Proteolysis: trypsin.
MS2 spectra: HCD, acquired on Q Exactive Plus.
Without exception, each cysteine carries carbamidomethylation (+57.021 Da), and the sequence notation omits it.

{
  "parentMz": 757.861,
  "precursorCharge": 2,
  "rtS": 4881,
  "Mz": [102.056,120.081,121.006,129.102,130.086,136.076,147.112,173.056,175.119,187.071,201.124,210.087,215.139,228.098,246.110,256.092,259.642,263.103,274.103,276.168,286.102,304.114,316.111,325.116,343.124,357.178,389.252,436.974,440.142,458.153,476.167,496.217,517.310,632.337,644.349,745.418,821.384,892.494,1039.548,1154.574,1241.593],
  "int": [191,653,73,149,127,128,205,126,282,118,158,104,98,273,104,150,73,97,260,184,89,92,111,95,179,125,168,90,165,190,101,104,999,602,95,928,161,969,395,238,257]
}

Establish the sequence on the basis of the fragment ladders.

A neutral mass of 1513.707 Da follows from the precursor at m/z 757.861 with charge 2+.

The y series is read from the C-terminus and starts from water plus a proton (19.018):
y1 175.119: +156.101 = R
y2 276.168: +101.049 = T
y3 389.252: +113.084 = L/I
y ion 517.310: +128.058 = a gap consistent with Q, or A + G
y ion 632.337: +115.027 = D
y ion 745.418: +113.081 = L/I
y ion 892.494: +147.076 = F
y ion 1039.548: +147.054 = F
y ion 1154.574: +115.026 = D
MH+ exceeds the last y ion by 360.14, corresponding to a gap that this step does not resolve

Starting from a proton (1.007), the b series reads from the N-terminus:
b2 173.056: +172.049 = a gap consistent with D + G
b3 274.103: +101.047 = T
b5 476.167: +202.064 = a gap consistent with A + M, or D + S

Given the precursor mass, the b ion at 274.103 and the y ion at 1154.574 break bonds that are 87.04 apart: S

Partial sequence: <gap 172.049>TSDFFLD<gap 128.058>LTR. L = Leu or Ile.

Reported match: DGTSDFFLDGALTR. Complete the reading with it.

172.049 Da is DG, whose residues add up to 172.048.
128.058 Da is GA, whose residues add up to 128.059.
Whole peptide: calculated 1513.705 Da, measured 1513.707.

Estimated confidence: 99%
Fragment matches: 120.08 -> immonium F | 173.06 -> b2 | 175.12 -> y1 | 215.14 -> int LT | 246.11 -> a3 | 256.09 -> b3-H2O | 263.10 -> int DF | 274.10 -> b3 | 276.17 -> y2 | 286.10 -> int TSD-H2O | 304.11 -> int TSD | 343.12 -> b4-H2O | 357.18 -> int LDGA | 389.25 -> y3 | 458.15 -> b5-H2O | 476.17 -> b5 | 517.31 -> y5 | 632.34 -> y6 | 745.42 -> y7 | 892.49 -> y8 | 1039.55 -> y9 | 1154.57 -> y10